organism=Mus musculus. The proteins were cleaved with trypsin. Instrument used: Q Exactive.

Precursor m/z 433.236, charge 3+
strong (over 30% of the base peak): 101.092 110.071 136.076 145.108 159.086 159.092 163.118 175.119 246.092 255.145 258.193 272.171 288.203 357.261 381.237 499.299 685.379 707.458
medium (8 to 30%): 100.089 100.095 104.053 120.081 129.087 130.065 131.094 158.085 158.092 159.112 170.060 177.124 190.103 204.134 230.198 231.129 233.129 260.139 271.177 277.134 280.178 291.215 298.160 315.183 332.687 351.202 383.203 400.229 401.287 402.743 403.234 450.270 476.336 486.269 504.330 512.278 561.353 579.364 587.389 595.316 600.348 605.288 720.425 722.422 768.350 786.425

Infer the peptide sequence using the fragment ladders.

The precursor's neutral mass is 1296.686 Da, given m/z 433.236 and charge 3+.

y ions in order from the C-terminus, measured from water plus a proton (19.018):
y1 175.119: +156.101 = R
y2 272.171: +97.052 = P
y3 400.229: +128.058 = Q
y4 499.299: +99.070 = V
y5 685.379: +186.080 = W
y6 786.425: +101.046 = T
From the final y ion to the full peptide (MH+): 511.27 = residues not identified by this step

b ladder (N-terminus first), start = proton (1.007):
b2 381.237: +380.230 = possibly H + V, after taking off the terminal +144.10 (order not shown)
b3 512.278: +131.041 = M

Putting the steps together: [380.230 Da]MTWVQPR. This is not a full sequence.

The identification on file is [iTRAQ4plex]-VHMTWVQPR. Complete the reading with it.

The gap of 380.230 is [iTRAQ4plex]-VH, calculated 380.229.
Calculated mass 1296.688 Da; observed 1296.686 Da.

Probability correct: 0.99
Peak annotations: 175.12 is y1+, 272.17 is y2+, 400.23 is y3+, 499.30 is y4+, 685.38 is y5+, 786.43 is y6+, 381.24 is b2+, 512.28 is b3+, 158.09 is y1-NH3+, 255.15 is y2-NH3+, 383.20 is y3-NH3+, 595.32 is b4-H2O+, 298.16 is b4-H2O++, 104.05 is immonium M, 110.07 is immonium H, 159.09 is immonium W, 145.11 is tag ion